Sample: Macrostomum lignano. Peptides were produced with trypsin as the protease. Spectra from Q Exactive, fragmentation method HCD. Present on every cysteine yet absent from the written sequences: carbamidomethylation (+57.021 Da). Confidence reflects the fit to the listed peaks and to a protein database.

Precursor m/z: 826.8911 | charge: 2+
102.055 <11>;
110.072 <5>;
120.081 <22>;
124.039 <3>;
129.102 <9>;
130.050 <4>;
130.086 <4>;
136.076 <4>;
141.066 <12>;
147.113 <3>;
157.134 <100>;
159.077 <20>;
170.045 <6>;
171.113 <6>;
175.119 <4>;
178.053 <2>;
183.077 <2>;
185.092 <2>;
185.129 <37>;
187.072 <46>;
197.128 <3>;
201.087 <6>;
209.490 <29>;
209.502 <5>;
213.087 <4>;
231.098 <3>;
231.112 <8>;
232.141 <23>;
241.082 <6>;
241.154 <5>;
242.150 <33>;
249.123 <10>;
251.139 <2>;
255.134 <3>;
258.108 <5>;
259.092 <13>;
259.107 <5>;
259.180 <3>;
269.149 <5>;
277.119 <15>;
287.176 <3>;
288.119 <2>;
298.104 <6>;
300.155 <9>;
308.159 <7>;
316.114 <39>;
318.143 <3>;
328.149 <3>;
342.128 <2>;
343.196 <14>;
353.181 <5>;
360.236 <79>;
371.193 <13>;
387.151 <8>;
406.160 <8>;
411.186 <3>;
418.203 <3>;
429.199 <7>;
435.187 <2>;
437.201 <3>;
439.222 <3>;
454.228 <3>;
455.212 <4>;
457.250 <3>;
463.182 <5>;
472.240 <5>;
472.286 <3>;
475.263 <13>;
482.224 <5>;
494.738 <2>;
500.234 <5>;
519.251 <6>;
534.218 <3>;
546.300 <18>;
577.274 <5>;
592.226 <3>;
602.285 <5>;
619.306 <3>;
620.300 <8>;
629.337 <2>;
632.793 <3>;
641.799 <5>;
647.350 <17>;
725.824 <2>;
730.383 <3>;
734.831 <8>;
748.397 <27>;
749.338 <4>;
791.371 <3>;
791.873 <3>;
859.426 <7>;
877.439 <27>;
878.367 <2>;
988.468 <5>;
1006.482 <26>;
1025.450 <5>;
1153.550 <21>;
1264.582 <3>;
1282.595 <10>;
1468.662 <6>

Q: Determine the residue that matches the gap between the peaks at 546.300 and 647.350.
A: gap=101.050; residue=threonine (T); residue mass=101.048

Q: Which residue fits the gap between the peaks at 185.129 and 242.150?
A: Peak-to-peak difference 57.021; matches glycine (G), residue mass 57.021.

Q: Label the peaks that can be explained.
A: [(147.113, "y1"), (360.236, "y3"), (475.263, "y4"), (546.300, "y5"), (647.350, "y6"), (748.397, "y7"), (877.439, "y8"), (439.222, "y8^2+"), (1006.482, "y9"), (1153.550, "y10"), (577.274, "y10^2+"), (1282.595, "y11"), (641.799, "y11^2+"), (1468.662, "y13"), (734.831, "y13^2+"), (791.371, "y14^2+"), (185.129, "b2"), (242.150, "b3"), (371.193, "b4"), (500.234, "b5"), (129.102, "y1-H2O"), (130.086, "y1-NH3"), (457.250, "y4-H2O"), (629.337, "y6-H2O"), (730.383, "y7-H2O"), (859.426, "y8-H2O"), (988.468, "y9-H2O"), (494.738, "y9-H2O^2+"), (1264.582, "y11-H2O"), (632.793, "y11-H2O^2+"), (725.824, "y13-H2O^2+"), (353.181, "b4-H2O"), (482.224, "b5-H2O"), (157.134, "a2"), (343.196, "a4"), (472.240, "a5"), (159.077, "int. GE-CO"), (171.113, "int. LG"), (187.072, "int. GE"), (213.087, "int. ET-H2O"), (231.098, "int. ET"), (241.082, "int. EE-H2O"), (249.123, "int. EF-CO"), (259.092, "int. EE"), (259.107, "int. EF-H2O"), (277.119, "int. EF"), (288.119, "int. TAD"), (298.104, "int. GEE-H2O"), (300.155, "int. LGE"), (316.114, "int. GEE"), (406.160, "int. EEF"), (429.199, "int. LGEE"), (463.182, "int. GEEF"), (102.055, "immonium E"), (120.081, "immonium F"), (791.873, "y14^2+ iso1")]

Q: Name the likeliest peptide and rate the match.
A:
1. ALGEEFEETTADGRK (very strong)